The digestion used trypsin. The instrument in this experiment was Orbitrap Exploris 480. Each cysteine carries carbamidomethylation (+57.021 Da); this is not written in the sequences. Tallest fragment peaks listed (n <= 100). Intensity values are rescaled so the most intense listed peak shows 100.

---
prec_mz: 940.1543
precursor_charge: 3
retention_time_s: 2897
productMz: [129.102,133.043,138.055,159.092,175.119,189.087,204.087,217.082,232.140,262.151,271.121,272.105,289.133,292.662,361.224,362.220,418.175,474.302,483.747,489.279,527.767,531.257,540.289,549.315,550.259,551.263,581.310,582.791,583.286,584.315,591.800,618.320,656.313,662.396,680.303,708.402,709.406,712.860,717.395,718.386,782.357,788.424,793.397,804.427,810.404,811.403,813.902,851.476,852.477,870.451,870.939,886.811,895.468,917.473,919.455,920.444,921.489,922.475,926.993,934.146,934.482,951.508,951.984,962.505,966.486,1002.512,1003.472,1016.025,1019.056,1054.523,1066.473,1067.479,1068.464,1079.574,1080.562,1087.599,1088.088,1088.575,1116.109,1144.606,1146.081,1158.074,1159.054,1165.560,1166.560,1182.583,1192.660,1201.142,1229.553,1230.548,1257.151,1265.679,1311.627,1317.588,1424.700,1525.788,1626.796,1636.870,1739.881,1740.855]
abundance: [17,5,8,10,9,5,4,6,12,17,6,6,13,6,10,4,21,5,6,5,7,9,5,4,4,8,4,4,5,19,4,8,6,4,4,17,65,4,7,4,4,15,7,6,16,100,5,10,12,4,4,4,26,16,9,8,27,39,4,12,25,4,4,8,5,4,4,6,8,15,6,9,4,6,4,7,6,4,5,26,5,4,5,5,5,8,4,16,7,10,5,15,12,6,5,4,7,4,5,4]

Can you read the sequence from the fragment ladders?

The neutral mass calculated from the precursor m/z 940.1543 and charge 3+ is 2817.441 Da.

For the y series, read from the C-terminus and start from water plus a proton (19.018):
y1 175.119: +156.101 = R
y2 232.140: +57.021 = G
y4 489.279: +257.139 = a gap (could be E + K, or R + T, in either order)
y5 618.320: +129.041 = E
y6 717.395: +99.075 = V
y7 788.424: +71.029 = A
y8 917.473: +129.049 = E
y9 1054.523: +137.050 = H
y10 1182.583: +128.060 = Q
y11 1311.627: +129.044 = E
y12 1424.700: +113.073 = L/I
y14 1626.796: +202.096 = a gap (could be A + M, or T + T, in either order)
y15 1739.881: +113.085 = L/I
Delta (MH+ - last y): 1078.57 = a stretch of undetermined residues

b series (read from the N-terminus; start 1.007, a proton):
b2 289.133: +288.126 = a gap (could be C(+57.02) + K, in either order)
b3 418.175: +129.042 = E
b4 531.257: +113.082 = L/I
b? 782.357: +251.100 = a gap (could be H + N, in either order)
b? 966.486: +184.129 = a gap (could be A + L/I, in either order)
b? 1079.574: +113.088 = L/I
b? 1192.660: +113.086 = L/I
b? 1636.870: +444.210 = a stretch of undetermined residues

So far the sequence reads [288.126]EL[251.100][184.129]LL[202.096]LEQHEAVE[257.139]GR, with masses in place of the unread parts. L = Leu or Ile.

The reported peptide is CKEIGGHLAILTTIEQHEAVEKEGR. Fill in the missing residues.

C[Carbamidomethyl]K weighs 288.126, for the gap of 288.126.
GGH weighs 251.102, for the gap of 251.100.
LA weighs 184.121, for the gap of 184.129.
TT weighs 202.095, for the gap of 202.096.
KE weighs 257.138, for the gap of 257.139.
Its calculated mass is 2817.444 Da, and the precursor gives 2817.441.

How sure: confident
Ion assignments: a1+ 133.043, y1+ 175.119, y2+ 232.140, b2-H2O+ 271.121, b2-NH3+ 272.105, b2+ 289.133, b3+ 418.175, b9++ 483.747, y4+ 489.279, y9++ 527.767, b4+ 531.257, b10++ 540.289, y10-H2O++ 582.791, y10-NH3++ 583.286, y10++ 591.800, y5+ 618.320, y11++ 656.313, y12++ 712.860, y6+ 717.395, b7+ 782.357, y7+ 788.424, y14++ 813.902, y15++ 870.451, y24+++ 886.811, y8+ 917.473, y16++ 926.993, precursor-H2O+++ 934.146, precursor-NH3+++ 934.482, b17++ 951.508, y17++ 962.505, b9+ 966.486, b18++ 1016.025, y18++ 1019.056, y9+ 1054.523, b10+ 1079.574, y19++ 1087.599, y20++ 1116.109, y21++ 1144.606, y10-NH3+ 1165.560, y10-NH3+ iso1 1166.560, y10+ 1182.583, b11+ 1192.660, y22++ 1201.142, y23-NH3++ 1257.151, y23++ 1265.679, y11+ 1311.627, y12+ 1424.700, y13+ 1525.788, y14+ 1626.796, b15+ 1636.870, y15+ 1739.881